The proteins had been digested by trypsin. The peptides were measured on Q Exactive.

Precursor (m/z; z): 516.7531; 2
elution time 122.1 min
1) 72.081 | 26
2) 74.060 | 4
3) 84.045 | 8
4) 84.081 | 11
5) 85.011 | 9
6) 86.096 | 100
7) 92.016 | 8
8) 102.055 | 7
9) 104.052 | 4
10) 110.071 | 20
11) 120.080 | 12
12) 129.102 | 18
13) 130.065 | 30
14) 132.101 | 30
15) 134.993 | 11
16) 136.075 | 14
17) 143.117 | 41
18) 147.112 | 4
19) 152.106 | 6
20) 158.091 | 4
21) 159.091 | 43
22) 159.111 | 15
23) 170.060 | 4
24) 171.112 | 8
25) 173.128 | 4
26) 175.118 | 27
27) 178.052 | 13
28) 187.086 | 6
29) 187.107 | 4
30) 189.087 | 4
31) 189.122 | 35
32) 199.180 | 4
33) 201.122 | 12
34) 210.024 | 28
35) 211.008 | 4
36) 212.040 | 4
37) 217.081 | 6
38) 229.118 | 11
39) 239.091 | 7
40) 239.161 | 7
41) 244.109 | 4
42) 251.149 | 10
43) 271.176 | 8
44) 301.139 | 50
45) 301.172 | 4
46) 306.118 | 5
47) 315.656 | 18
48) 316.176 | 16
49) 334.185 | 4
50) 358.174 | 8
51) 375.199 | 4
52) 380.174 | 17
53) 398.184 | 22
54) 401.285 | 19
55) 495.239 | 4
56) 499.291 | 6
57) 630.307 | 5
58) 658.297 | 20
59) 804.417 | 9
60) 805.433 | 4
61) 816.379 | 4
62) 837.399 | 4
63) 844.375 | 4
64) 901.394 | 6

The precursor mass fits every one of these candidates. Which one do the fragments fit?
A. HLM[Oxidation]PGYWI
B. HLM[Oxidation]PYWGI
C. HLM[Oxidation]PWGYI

Choice B, HLM[Oxidation]PYWGI. Matched ions (b and y): 5 for A, 9 for B and 5 for C.

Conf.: firm
Ion assignments: 86.096 imm(L/I), 159.091 imm(W), 189.122 y(2), 132.101 y(1), 398.184 b(3), 658.297 b(5), 110.071 imm(H), 380.174 b(3)-H2O, 136.075 imm(Y), 251.149 b(2), 171.112 y(2)-H2O, 901.394 b(7), 630.307 a(5), 837.399 b(7)-CH4SO, 816.379 a(6), 495.239 b(4), 104.052 imm(M), 375.199 y(3), 334.185 b(3)-CH4SO, 844.375 b(6)